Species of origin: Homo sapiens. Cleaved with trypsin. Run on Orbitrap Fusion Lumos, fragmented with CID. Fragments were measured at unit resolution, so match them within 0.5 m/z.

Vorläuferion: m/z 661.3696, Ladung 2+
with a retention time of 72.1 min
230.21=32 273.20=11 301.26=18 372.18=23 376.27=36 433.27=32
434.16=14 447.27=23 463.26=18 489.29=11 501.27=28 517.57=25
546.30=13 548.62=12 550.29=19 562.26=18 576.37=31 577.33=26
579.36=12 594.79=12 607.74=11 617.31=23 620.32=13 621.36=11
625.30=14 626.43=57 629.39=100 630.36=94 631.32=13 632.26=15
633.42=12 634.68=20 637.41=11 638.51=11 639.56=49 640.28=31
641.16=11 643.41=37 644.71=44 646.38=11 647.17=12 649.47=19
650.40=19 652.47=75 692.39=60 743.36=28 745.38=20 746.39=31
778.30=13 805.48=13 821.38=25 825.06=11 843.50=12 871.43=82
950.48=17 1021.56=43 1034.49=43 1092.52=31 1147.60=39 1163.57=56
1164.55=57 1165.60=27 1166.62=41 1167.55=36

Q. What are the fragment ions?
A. 579.36 [y4+], 692.39 [y5+], 821.38 [y6+], 950.48 [y7+], 1021.56 [y8+], 301.26 [b1+], 372.18 [b2+], 501.27 [b3+], 743.36 [b5+], 871.43 [b6+], 1034.49 [b7+], 1147.60 [b8+], 433.27 [y3-H2O+], 562.26 [y4-NH3+], 273.20 [a1+], 843.50 [a6+], 652.47 [p-H2O++]

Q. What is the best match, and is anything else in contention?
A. [TMT6plex]-AAEELQYLR
P(correct): 0.99
Competing matches: nothing close

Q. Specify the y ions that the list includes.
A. y4, y5, y6, y7 and y8.

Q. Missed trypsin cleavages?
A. There are none.